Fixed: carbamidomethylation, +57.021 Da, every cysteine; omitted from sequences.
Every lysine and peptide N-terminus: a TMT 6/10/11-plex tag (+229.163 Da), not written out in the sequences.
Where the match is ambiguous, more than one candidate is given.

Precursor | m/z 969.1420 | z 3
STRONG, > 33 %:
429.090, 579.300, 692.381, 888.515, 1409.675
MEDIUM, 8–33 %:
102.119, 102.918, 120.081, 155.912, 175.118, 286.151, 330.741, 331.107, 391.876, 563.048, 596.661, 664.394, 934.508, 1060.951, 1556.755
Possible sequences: {"FDSIPVCTSLFGDTSDTTSTGLAQR": "90%"}
Modified residues: only the fixed ones
Error: +1.0 ppm
Bond coverage: 7 of 24
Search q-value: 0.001
From protein: Psmg4 protein (Psmg4, B2RZB8)
Taxon: Rattus norvegicus
Neutral mass: 2904.404 Da
Order not shown by the fragments: F1-S3, P5-V6, C7-L10, G12-D16, T17-Q24
Peak labels: y(1) = 175.118, y(9) = 934.508, y(14) = 1409.675, y(15) = 1556.755, b(3) = 579.300, b(4) = 692.381, b(6) = 888.515, y(2)-NH3 = 286.151, a(4) = 664.394, immonium F = 120.081

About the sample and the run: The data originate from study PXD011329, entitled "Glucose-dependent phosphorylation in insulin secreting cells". Material from Rattus norvegicus was analysed. Experimental condition: strain: INS-1E; material: cell lysate; medium: Krebs-Ringer bicarbonate HEPES buffer; multiplexed conditions: high glucose 16.7 mM and low glucose 2.5 mM at 5, 30 and 60 min. The protease used was trypsin. Instrument: LTQ Orbitrap Elite.